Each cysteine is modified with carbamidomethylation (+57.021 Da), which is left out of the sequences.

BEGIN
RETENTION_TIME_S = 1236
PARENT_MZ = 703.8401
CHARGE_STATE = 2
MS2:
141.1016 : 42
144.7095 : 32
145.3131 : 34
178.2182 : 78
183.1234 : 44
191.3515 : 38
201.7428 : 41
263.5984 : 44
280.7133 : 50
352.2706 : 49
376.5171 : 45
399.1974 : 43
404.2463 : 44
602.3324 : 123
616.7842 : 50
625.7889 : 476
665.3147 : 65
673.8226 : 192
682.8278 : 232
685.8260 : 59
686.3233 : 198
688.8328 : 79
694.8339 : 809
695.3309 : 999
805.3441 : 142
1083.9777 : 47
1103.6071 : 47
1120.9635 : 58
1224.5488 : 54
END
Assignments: b1 (183.1234) | b3 (399.1974) | y5 (602.3324) | b11^2+ (616.7842) | precursor-H2O^2+ (694.8339) | precursor-NH3^2+ (695.3309) | b7 (805.3441) | y11 (1224.5488)
Best match: [Delta:H(2)C(2)]-RSESFGDSSRPR, probability 40%
Measured neutral mass: 1405.666 Da

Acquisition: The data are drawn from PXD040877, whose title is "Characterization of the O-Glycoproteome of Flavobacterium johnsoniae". The origin of the sample is Flavobacterium johnsoniae UW101. Conditions of this sample: strain: UW101; extract: SDS-PAGE gel bands, trypsin digest. The protease used was trypsin. The experiment used Orbitrap Fusion Lumos as its mass spectrometer.